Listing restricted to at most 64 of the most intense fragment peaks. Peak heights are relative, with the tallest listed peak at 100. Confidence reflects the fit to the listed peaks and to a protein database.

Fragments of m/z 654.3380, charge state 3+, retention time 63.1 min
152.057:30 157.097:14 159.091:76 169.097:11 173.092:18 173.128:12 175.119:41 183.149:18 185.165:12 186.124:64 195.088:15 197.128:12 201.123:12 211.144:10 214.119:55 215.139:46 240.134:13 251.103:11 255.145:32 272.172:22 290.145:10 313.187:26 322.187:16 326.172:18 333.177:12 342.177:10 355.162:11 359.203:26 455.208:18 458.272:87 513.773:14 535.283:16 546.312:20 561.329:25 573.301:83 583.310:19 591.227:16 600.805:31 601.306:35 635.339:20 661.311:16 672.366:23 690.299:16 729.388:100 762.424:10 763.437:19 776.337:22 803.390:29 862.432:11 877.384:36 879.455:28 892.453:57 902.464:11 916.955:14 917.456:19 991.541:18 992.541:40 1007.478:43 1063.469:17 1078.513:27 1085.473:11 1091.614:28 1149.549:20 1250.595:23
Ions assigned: y1 175.119, y2-NH3 255.145, y2 272.172, int. PLD 326.172, y3-NH3 342.177, y3 359.203, y4 458.272, b10²⁺ 535.283, y5 573.301, b5 583.310, y6 672.366, y7 729.388, y8 892.453, y17²⁺ 916.955, y17²⁺ iso1 917.456, y9 1007.478, y10 1078.513, y11 1149.549, y12 1250.595
Proposed peptide: KPLDEKTAADYGVDVSPR (confidence 99%)
Elemental formula: C85H137N23O30
Precursor mass error: +1.0 ppm
Share of listed intensity explained: 41%
Protein: Electron transfer flavoprotein subunit beta (etfB, Q5LVI1)
Protein positions: 201-218
Observed mass: 1959.992 Da
Residues the ladder does not order: P2-E5

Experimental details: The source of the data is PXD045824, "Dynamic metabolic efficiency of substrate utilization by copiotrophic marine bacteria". The study's record names Alteromonas macleodii and Ruegeria pomeroyi DSS-3. Experimental condition: strain: DSS-3; material: cells; medium: glucose + acetate. Proteins were proteolysed with trypsin. The instrument used was Orbitrap Fusion.